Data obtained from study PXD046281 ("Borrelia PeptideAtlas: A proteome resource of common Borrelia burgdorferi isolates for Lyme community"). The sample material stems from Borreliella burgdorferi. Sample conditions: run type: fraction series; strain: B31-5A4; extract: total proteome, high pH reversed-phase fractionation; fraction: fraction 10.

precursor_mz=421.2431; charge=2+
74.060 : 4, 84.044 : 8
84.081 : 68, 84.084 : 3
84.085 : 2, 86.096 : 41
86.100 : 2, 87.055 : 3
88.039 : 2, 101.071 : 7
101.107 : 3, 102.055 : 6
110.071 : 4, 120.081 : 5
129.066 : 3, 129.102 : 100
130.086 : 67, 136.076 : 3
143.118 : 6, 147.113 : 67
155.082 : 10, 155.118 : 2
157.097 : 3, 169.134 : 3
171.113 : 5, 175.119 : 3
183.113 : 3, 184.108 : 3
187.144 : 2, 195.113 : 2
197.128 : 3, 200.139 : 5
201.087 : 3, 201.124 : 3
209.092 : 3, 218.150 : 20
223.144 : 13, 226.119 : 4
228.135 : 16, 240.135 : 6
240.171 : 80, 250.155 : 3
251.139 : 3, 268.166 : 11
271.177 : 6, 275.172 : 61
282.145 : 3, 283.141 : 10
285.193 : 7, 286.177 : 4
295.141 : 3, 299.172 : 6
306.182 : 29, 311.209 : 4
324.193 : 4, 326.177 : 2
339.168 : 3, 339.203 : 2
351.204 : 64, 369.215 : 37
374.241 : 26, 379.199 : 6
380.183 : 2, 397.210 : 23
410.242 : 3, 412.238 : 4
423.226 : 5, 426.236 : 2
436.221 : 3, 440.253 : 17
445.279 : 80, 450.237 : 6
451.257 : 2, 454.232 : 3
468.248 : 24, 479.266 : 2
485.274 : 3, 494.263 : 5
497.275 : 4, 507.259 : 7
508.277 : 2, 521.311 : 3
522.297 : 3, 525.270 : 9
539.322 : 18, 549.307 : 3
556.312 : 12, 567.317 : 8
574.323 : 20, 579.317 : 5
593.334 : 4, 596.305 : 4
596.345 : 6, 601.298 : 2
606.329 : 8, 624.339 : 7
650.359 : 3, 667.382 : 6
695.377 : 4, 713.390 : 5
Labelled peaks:
84.081 K-NH3 immonium
86.096 L/I immonium
88.039 a1
101.107 K immonium
129.102 y1-H2O
130.086 y1-NH3
147.113 y1
200.139 y2-H2O
201.124 y2-NH3
218.150 y2
223.144 y5 2+
228.135 IGG internal
299.172 AIGG internal
339.203 PAIG internal
369.215 a4
379.199 b4-H2O
380.183 b4-NH3
397.210 b4
412.238 precursor-H2O 2+
426.236 a5
436.221 b5-H2O
445.279 y5
454.232 b5
596.345 a7
606.329 b7-H2O
624.339 b7
667.382 a8
695.377 b8
ID: N(deam)PAIGGLAK
Match confidence: 95%
Elemental formula: C37H64N10O12 | Calculated mass: 840.4705 Da | Explained intensity: 50% | Backbone bonds with an ion: 4 of 8 | Precursor neutral mass: 840.472 Da